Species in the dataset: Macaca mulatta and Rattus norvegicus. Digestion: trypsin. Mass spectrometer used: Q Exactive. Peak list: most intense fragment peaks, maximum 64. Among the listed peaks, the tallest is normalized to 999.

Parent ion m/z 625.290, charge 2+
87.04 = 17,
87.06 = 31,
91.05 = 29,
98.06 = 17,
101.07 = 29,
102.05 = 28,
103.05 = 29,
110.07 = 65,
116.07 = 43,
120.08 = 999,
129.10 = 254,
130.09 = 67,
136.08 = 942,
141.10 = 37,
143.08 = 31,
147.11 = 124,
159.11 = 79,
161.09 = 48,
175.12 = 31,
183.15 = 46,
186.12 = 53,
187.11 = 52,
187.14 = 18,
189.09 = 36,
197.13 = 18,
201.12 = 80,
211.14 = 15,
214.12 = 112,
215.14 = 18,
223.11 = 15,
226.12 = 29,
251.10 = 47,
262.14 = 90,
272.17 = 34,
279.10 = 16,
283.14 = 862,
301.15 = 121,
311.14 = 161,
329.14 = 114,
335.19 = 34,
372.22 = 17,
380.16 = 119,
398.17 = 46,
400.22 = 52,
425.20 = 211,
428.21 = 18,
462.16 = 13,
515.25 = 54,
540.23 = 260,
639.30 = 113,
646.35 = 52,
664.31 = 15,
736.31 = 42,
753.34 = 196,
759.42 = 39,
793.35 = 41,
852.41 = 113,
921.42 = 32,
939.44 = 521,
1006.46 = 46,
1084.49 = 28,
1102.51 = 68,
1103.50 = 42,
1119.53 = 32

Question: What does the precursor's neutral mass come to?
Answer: The value is 1248.565 Da, the product of (m/z − 1.00728) and 2.

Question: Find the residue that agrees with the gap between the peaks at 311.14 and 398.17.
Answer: For a gap of 87.03, the match is serine (S), with residue mass 87.03.

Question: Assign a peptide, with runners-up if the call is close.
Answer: FYSVNVDYDK, 99%

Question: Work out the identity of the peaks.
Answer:
87.06,N immonium
120.08,F immonium
129.10,y1-H2O
130.09,y1-NH3
136.08,Y immonium
147.11,y1
159.11,SV-CO internal
186.12,VN-CO internal
187.11,SV internal
214.12,VN internal
223.11,YS-CO internal
251.10,YS internal
262.14,y2
279.10,DY internal
283.14,a2
301.15,SVN internal
311.14,b2
329.14,NVD internal
380.16,b3-H2O
398.17,b3
400.22,SVNV internal
425.20,y3
428.21,VNVD internal
540.23,y4
639.30,y5
736.31,y6-NH3
753.34,y6
852.41,y7
921.42,y8-H2O
939.44,y8
1084.49,y9-H2O
1102.51,y9

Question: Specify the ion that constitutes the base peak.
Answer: The annotation at m/z 120.08 is F immonium, which stands for the immonium ion of phenylalanine.

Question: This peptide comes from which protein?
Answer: Cytochrome c oxidase subunit NDUFA4 (NDUFA4, Q3YAJ5, Macaca mulatta), residues 64 to 73.